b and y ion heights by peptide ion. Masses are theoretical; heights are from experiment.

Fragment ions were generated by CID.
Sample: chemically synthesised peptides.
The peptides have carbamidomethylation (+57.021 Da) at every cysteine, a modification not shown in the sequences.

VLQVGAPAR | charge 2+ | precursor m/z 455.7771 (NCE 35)
[175.12,3] (y1)
[213.16,16] (b2)
[246.16,18] (y2)
[341.22,94] (b3)
[343.21,34] (y3)
[349.70,87] (y7^2)
[406.24,8] (y8^2)
[414.25,21] (y4)
[440.29,61] (b4)
[471.27,100] (y5)
[497.31,15] (b5)
[568.35,18] (b6)
[570.34,57] (y6)
[698.39,34] (y7)
[736.44,2] (b8)

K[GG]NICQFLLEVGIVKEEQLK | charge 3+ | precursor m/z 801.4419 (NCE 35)
[259.15,2] (y4^2)
[260.20,4] (y2)
[315.66,2] (b4^2)
[357.19,15] (b2)
[388.26,6] (y3)
[437.26,4] (y7^2)
[453.22,11] (b6^2)
[470.27,24] (b3)
[493.80,9] (y8^2)
[509.76,9] (b7^2)
[517.30,10] (y4)
[522.31,20] (y9^2)
[566.30,17] (b8^2)
[571.84,15] (y10^2)
[630.30,19] (b4)
[636.36,16] (y11^2)
[646.34,27] (y5)
[680.36,24] (b10^2)
[692.91,53] (y12^2)
[708.87,21] (b11^2)
[749.45,39] (y13^2)
[758.36,28] (b5)
[765.41,26] (b12^2)
[774.44,57] (y6)
[814.95,7] (b13^2)
[822.98,20] (y14^2)
[873.50,32] (y7)
[878.99,10] (b14^2)
[887.01,22] (y15^2)
[905.43,18] (b6)
[943.51,16] (b15^2)
[967.03,67] (y16^2)
[986.59,25] (y8)
[1008.04,7] (b16^2)
[1018.51,15] (b7)
[1023.57,100] (y17^2)
[1043.61,40] (y9)
[1072.06,27] (b17^2)
[1080.59,37] (y18^2)
[1128.61,18] (b18^2)
[1131.60,15] (b8)
[1142.68,15] (y10)
[1260.64,9] (b9)
[1271.72,12] (y11)
[1359.71,8] (b10)
[1384.80,9] (y12)
[1416.73,3] (b11)
[1529.81,3] (b12)
[1628.88,2] (b13)
[1644.96,1] (y14)

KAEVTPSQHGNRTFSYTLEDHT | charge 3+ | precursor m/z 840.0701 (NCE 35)
[257.12,4] (y2)
[329.18,3] (b3)
[372.15,5] (y3)
[428.25,7] (b4)
[483.21,3] (y8^2)
[501.19,4] (y4)
[529.30,9] (b5)
[614.28,4] (y5)
[626.35,2] (b6)
[653.34,4] (b12^2)
[685.32,2] (y11^2)
[703.86,2] (b13^2)
[713.38,3] (b7)
[715.33,6] (y6)
[742.34,3] (y12^2)
[770.85,10] (y13^2)
[777.39,9] (b14^2)
[820.91,8] (b15^2)
[878.39,4] (y7)
[902.44,7] (b16^2)
[903.41,5] (y15^2)
[946.93,7] (y16^2)
[952.97,7] (b17^2)
[965.42,11] (y8)
[978.50,6] (b9)
[995.46,100] (y17^2)
[1009.51,15] (b18^2)
[1035.52,3] (b10)
[1045.98,60] (y18^2)
[1074.03,46] (b19^2)
[1095.51,35] (y19^2)
[1112.49,4] (y9)
[1131.54,96] (b20^2)
[1149.56,1] (b11)
[1160.04,37] (y20^2)
[1195.55,50] (y21^2)
[1200.07,3] (b21^2)
[1213.54,2] (y10)
[1540.70,1] (y13)

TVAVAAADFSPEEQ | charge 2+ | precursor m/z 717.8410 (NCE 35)
[272.16,6] (b3)
[276.12,3] (y2)
[371.23,10] (b4)
[442.27,7] (b5)
[502.21,76] (y4)
[513.30,16] (b6)
[584.34,45] (b7)
[589.25,75] (y5)
[699.37,28] (b8)
[736.31,12] (y6)
[846.44,54] (b9)
[851.34,100] (y7)
[922.38,31] (y8)
[933.47,56] (b10)
[993.42,21] (y9)
[1030.52,2] (b11)
[1064.45,30] (y10)
[1159.56,10] (b12)
[1163.52,9] (y11)
[1288.61,42] (b13)

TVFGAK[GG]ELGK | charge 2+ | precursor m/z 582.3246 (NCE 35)
[201.12,7] (b2)
[204.13,2] (y2)
[317.22,2] (y3)
[348.19,2] (b3)
[446.26,3] (y4)
[476.25,2] (b5)
[482.27,100] (y8^2)
[531.80,2] (y9^2)
[688.40,6] (y5)
[718.39,3] (b6)
[759.44,4] (y6)
[816.46,13] (y7)
[847.43,2] (b7)
[960.51,6] (b8)
[963.53,28] (y8)
[1017.54,3] (b9)

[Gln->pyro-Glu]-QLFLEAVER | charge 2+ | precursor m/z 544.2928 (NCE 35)
[175.12,8] (y1)
[225.12,2] (b2)
[304.16,57] (y2)
[358.70,3] (y6^2)
[372.19,18] (b3)
[403.23,42] (y3)
[432.23,27] (y7^2)
[474.27,100] (y4)
[485.28,54] (b4)
[488.78,3] (y8^2)
[603.31,74] (y5)
[614.32,67] (b5)
[685.36,40] (b6)
[716.39,17] (y6)
[784.42,55] (b7)
[913.47,13] (b8)

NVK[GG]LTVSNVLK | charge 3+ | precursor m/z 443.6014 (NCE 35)
[147.11,2] (y1)
[214.12,19] (b2)
[228.63,1] (b3^2)
[260.20,2] (y2)
[280.67,4] (y5^2)
[285.17,4] (b4^2)
[330.21,14] (y6^2)
[335.70,8] (b5^2)
[359.27,2] (y3)
[380.73,10] (y7^2)
[385.23,12] (b6^2)
[428.75,5] (b7^2)
[437.27,1] (y8^2)
[456.26,4] (b3)
[473.31,5] (y4)
[535.30,2] (b9^2)
[558.34,100] (y9^2)
[560.34,46] (y5)
[569.34,6] (b4)
[591.85,2] (b10^2)
[607.88,6] (y10^2)
[659.41,19] (y6)
[670.39,5] (b5)
[760.46,6] (y7)
[769.46,1] (b6)

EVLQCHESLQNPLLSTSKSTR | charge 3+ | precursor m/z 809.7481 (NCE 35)
[276.17,1] (y2)
[340.19,3] (y6^2)
[342.20,2] (b3)
[363.20,7] (y3)
[383.71,5] (y7^2)
[440.25,6] (y8^2)
[470.26,1] (b4)
[491.29,6] (y4)
[492.22,2] (b8^2)
[496.79,2] (y9^2)
[545.32,31] (y10^2)
[548.76,3] (b9^2)
[578.33,13] (y5)
[602.34,14] (y11^2)
[612.79,5] (b10^2)
[630.29,2] (b5)
[666.37,9] (y12^2)
[669.81,7] (b11^2)
[679.37,19] (y6)
[718.34,13] (b12^2)
[722.91,7] (y13^2)
[766.41,100] (y7)
[767.35,32] (b6)
[774.88,6] (b13^2)
[831.42,16] (b14^2)
[874.94,4] (b15^2)
[879.49,43] (y8)
[896.39,5] (b7)
[899.48,35] (y16^2)
[979.49,39] (y17^2)
[983.43,4] (b8)
[992.57,9] (y9)
[1043.52,15] (y18^2)
[1076.54,1] (b19^2)
[1089.63,31] (y10)
[1096.51,7] (b9)
[1100.06,9] (y19^2)
[1127.06,3] (b20^2)
[1203.67,7] (y11)
[1224.57,9] (b10)
[1331.73,2] (y12)
[1338.61,10] (b11)
[1531.84,1] (y14)
[1661.83,1] (b14)

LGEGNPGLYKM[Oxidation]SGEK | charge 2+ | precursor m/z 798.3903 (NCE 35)
[333.18,3] (y3)
[420.21,9] (y4)
[471.22,18] (b5)
[563.28,15] (y10^2)
[567.24,12] (y5)
[568.27,6] (b6)
[620.31,3] (y11^2)
[648.82,33] (y12^2)
[695.34,15] (y6)
[713.34,12] (y13^2)
[725.34,9] (b14^2)
[738.38,15] (b8)
[741.85,15] (y14^2)
[858.40,27] (y7)
[901.44,6] (b9)
[971.49,6] (y8)
[1028.51,12] (y9)
[1029.54,9] (b10)
[1125.56,100] (y10)
[1176.57,3] (b11)
[1449.67,6] (b14)

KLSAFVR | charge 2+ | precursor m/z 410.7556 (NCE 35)
[175.12,5] (y1)
[200.63,2] (b4^2)
[242.19,7] (b2)
[274.19,2] (y2)
[329.22,2] (b3)
[400.26,4] (b4)
[421.26,6] (y3)
[492.29,8] (y4)
[547.32,1] (b5)
[579.32,100] (y5)
[646.39,3] (b6)
[692.41,75] (y6)

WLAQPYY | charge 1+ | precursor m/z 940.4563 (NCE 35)
[300.17,26] (b2)
[345.14,12] (y2)
[371.21,20] (b3)
[442.20,100] (y3)
[499.27,91] (b4)
[570.26,17] (y4)
[596.32,6] (b5)
[641.29,9] (y5)
[759.38,53] (b6)

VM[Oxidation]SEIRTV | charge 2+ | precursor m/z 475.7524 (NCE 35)
[219.13,4] (y2)
[247.11,29] (b2)
[334.14,4] (b3)
[366.69,3] (b6^2)
[375.24,15] (y3)
[417.21,27] (b7^2)
[426.22,24] (y7^2)
[463.19,5] (b4)
[488.32,18] (y4)
[576.27,3] (b5)
[617.36,8] (y5)
[704.39,100] (y6)
[732.37,4] (b6)
[833.42,2] (b7)
[851.43,4] (y7)

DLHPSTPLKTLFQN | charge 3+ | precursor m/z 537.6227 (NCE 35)
[261.12,2] (y2)
[366.18,2] (b3)
[374.68,2] (b7^2)
[408.19,7] (y3)
[431.23,3] (b8^2)
[480.78,8] (y8^2)
[495.27,3] (b9^2)
[521.27,2] (y4)
[602.34,14] (b11^2)
[622.32,3] (y5)
[623.35,1] (y11^2)
[651.31,8] (b6)
[675.87,23] (b12^2)
[691.88,1] (y12^2)
[739.90,100] (b13^2)
[750.41,2] (y6)
[861.45,4] (b8)

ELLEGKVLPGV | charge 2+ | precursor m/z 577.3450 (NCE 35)
[243.13,20] (b2)
[272.16,100] (y3)
[356.22,5] (b3)
[385.24,10] (y4)
[456.28,18] (y9^2)
[484.31,2] (y5)
[485.26,10] (b4)
[490.29,5] (b9^2)
[512.82,2] (y10^2)
[518.81,12] (b10^2)
[542.28,2] (b5)
[612.41,4] (y6)
[669.43,47] (y7)
[670.38,14] (b6)
[769.45,6] (b7)
[798.47,32] (y8)
[882.53,68] (b8)
[911.56,22] (y9)